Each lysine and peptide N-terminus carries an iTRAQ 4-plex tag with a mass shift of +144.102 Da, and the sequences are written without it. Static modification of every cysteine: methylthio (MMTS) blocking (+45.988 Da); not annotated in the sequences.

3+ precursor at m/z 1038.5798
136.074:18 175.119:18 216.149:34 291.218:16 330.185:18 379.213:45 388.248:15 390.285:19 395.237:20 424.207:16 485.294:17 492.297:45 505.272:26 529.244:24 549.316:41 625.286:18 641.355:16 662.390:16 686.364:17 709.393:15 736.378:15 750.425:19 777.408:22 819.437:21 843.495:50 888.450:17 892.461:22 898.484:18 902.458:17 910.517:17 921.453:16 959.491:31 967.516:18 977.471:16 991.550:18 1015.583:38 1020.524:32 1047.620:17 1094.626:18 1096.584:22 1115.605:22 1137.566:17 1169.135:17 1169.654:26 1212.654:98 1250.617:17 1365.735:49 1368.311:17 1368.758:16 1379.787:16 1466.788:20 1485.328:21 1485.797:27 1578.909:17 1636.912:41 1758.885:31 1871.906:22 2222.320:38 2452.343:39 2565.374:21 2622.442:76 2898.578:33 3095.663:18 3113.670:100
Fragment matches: {"y1": 175.119, "y9": 843.495, "y21 2+": 1047.620, "y22": 2222.320, "y23 2+": 1169.135, "y24": 2452.343, "y25": 2565.374, "y26": 2622.442, "y28": 2898.578, "b1": 216.149, "b2": 379.213, "b3": 492.297, "b4": 549.316, "b5": 662.390, "b7": 892.461, "b8": 1020.524, "y14-NH3": 1365.735, "y15-NH3": 1466.788, "y16-H2O": 1578.909, "y17-NH3": 1636.912, "b9-H2O": 1115.605, "imm(Y)": 136.074}
Candidate: AYLGLDDQILTLGITPNRGDALSVAGVAR
Est. probability: 90%
Other possibilities: none
Intensity explained: 42% | Cleavages seen: 10 of 28 | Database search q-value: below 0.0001 | Neutral mass: 3112.718 Da

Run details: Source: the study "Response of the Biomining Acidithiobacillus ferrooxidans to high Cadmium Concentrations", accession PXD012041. Species of origin: Acidithiobacillus ferrooxidans ATCC 53993. Experimental condition: strain: ATCC 53993; material: cells; itraq mix: control (114), adapted to 100 mM CdSO4 (115), 60 min shock in 75 mM CdSO4 (116). Proteins were proteolysed with trypsin. What were the spectra measured on? TripleTOF 5600.